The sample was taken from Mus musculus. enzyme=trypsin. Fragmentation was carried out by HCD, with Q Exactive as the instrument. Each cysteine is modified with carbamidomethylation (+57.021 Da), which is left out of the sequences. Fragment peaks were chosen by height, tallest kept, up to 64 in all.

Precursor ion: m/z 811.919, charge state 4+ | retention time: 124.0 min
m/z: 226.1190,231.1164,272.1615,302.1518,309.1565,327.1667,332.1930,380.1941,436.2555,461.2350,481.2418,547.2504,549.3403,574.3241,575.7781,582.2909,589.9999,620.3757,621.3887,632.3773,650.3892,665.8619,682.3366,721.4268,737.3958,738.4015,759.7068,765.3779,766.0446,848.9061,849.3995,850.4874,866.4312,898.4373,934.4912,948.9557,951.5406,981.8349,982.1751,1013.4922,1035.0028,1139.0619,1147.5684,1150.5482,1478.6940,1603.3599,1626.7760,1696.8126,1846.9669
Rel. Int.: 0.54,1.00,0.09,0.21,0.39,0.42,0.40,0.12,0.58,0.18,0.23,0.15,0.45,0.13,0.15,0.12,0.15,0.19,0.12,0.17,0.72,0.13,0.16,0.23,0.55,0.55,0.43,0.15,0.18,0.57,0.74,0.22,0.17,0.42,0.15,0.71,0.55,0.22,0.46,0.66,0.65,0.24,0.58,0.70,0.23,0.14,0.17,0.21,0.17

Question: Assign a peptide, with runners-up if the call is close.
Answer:
1) VMAPPLQITPQTATVAFDNVHFEYIEGQK: 0.99

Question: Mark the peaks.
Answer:
332.1930 y3
461.2350 y4
574.3241 y5
866.4312 y7
1013.4922 y8
1150.5482 y9
575.7781 y9²⁺
682.3366 y11²⁺
1478.6940 y12
1696.8126 y14
848.9061 y14²⁺
898.4373 y15²⁺
948.9557 y16²⁺
1035.0028 y18²⁺
1147.5684 y20²⁺
765.3779 y20³⁺
981.8349 y26³⁺
231.1164 b2
302.1518 b3
737.3958 b7
850.4874 b8
951.5406 b9
849.3995 y7-NH3
1139.0619 y20-NH3²⁺
934.4912 b9-NH3
226.1190 int(PQ)
272.1615 int(ATV)
309.1565 int(TPQ-H2O)
327.1667 int(TPQ)
436.2555 int(PPLQ)
549.3403 int(PPLQI)
650.3892 int(PPLQIT)
982.1751 y26³⁺ 13C

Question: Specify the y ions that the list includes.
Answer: y3, y4, y5, y7, y8, y9, y11, y12, y14, y15, y16, y18, y20 and y26.